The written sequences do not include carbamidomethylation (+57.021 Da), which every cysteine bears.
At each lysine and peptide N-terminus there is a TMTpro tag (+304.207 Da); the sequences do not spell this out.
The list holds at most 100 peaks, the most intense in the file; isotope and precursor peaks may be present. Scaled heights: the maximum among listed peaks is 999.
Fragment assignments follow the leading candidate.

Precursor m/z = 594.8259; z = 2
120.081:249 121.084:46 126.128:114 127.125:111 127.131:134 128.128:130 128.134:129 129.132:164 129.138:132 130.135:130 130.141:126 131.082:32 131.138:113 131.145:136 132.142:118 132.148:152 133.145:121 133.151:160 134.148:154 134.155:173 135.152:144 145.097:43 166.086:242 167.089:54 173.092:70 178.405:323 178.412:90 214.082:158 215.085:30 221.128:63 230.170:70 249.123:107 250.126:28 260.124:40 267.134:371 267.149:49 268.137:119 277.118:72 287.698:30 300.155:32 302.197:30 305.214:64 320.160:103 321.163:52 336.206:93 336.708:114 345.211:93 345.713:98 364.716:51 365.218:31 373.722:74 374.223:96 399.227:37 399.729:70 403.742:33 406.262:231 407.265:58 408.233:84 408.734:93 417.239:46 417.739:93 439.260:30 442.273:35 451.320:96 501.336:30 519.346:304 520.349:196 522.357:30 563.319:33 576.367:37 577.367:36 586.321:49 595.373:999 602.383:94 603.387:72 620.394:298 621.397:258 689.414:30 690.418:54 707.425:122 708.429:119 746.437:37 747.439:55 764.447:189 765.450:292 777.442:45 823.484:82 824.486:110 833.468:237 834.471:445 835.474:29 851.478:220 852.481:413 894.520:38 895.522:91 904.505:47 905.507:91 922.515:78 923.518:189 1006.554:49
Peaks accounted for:
120.081  immonium F
121.084  immonium F+i
126.128  tag reporter
127.125  tag reporter
127.131  tag reporter
128.128  tag reporter
128.134  tag reporter
129.132  tag reporter
129.138  tag reporter
130.135  tag reporter
130.141  tag reporter
131.138  tag reporter
131.145  tag reporter
132.142  tag reporter
132.148  tag reporter
133.145  tag reporter
133.151  tag reporter
134.148  tag reporter
134.155  tag reporter
135.152  tag reporter
166.086  y1
167.089  y1+i
249.123  y2-H2O
250.126  y2-H2O+i
260.124  SAT internal
267.134  y2
268.137  y2+i
305.214  tag ion
320.160  y3-H2O
321.163  y3-H2O+i
406.262  b1
407.265  b1+i
501.336  b2-H2O
519.346  b2
520.349  b2+i
602.383  b3-H2O
603.387  b3-H2O+i
620.394  b3
689.414  b4-H2O
707.425  b4
746.437  b5-H2O
764.447  b5
823.484  a6
833.468  b6-H2O
851.478  b6
894.520  a7
904.505  b7-H2O
922.515  b7
Candidates:
1. TLTSGSATF (99%)
Molecular formula: C46[13C]7H86N10[15N]2O18
Calculated monoisotopic mass: 1187.6359 Da
Explained intensity: 52%
Backbone bonds with an ion: 8 of 8
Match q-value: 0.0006
Source protein: Ribosome-releasing factor 2, mitochondrial (GFM2, Q969S9)
Residues: 745-753
Neutral mass: 1187.637 Da
Termini: one end was not made by the enzyme
Order not shown by the fragments: none

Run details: Species: Homo sapiens. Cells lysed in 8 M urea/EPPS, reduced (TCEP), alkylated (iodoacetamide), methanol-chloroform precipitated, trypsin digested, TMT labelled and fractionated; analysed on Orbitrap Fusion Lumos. The proteins were cleaved with trypsin. The instrument in this experiment was Orbitrap Fusion Lumos; ions were fragmented by HCD.